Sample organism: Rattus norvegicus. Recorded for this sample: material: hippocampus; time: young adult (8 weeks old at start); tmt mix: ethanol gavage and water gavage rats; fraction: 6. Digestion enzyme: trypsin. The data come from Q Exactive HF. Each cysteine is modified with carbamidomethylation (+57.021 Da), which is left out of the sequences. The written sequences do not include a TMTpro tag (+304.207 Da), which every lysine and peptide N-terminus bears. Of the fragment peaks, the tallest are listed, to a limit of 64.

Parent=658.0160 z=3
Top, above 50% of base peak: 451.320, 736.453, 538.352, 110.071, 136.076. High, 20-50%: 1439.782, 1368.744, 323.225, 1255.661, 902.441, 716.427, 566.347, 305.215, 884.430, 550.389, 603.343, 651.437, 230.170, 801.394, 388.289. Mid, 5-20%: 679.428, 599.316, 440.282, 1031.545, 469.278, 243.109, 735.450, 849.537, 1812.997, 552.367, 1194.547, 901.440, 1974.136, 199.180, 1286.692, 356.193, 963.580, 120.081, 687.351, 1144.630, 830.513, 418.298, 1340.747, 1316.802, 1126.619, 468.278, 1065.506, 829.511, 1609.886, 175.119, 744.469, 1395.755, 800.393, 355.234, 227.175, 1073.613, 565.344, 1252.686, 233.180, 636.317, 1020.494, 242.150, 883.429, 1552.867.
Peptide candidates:
1. YMSNTYEQLSK	99%
Modified residues: only the fixed ones
Formula: C75[13C]14H140N16[15N]4O27S
Intensity explained: 28%
Bonds covered: 8 of 10
Order not shown by the fragments: Y6-Q8
Identified fragments: 136.076 [imm. Y] | 305.215 [intact tag] | 440.282 [a1+] | 451.320 [y1+] | 468.278 [b1+] | 538.352 [y2+] | 599.316 [b2+] | 651.437 [y3+] | 800.393 [b4+] | 883.429 [b5-H2O+] | 901.440 [b5+] | 1286.692 [y8+]